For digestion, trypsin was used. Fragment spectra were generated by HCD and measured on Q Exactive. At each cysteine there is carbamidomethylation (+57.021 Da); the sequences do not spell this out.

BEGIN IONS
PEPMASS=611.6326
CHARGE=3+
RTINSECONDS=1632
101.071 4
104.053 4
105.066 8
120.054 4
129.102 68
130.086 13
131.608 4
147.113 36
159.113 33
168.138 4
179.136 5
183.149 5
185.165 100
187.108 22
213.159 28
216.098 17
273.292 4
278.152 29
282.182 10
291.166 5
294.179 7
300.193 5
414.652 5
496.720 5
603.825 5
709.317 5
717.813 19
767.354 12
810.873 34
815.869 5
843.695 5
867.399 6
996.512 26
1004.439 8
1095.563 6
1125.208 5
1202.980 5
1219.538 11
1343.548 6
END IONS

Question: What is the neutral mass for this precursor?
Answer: 1831.876 Da. Working: subtract the proton mass 1.00728 from the m/z, then multiply by 3.

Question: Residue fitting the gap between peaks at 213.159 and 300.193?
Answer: It works out to 87.034, which fits serine (S) (residue mass 87.032).

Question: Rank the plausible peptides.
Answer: VLSVSQSQYDRYEMK
How sure: 0.99

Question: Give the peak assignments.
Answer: y1 (147.113); y2 (278.152); y7 (1004.439); y9 (1219.538); y11++ (717.813); y12++ (767.354); y13++ (810.873); y14++ (867.399); b2 (213.159); b3 (300.193); y1-H2O (129.102); y1-NH3 (130.086); y11-NH3++ (709.317); b3-H2O (282.182); a2 (185.165); internal-SV-CO (159.113); internal-SV (187.108); internal-SQ (216.098); Q immonium (101.071); M immonium (104.053)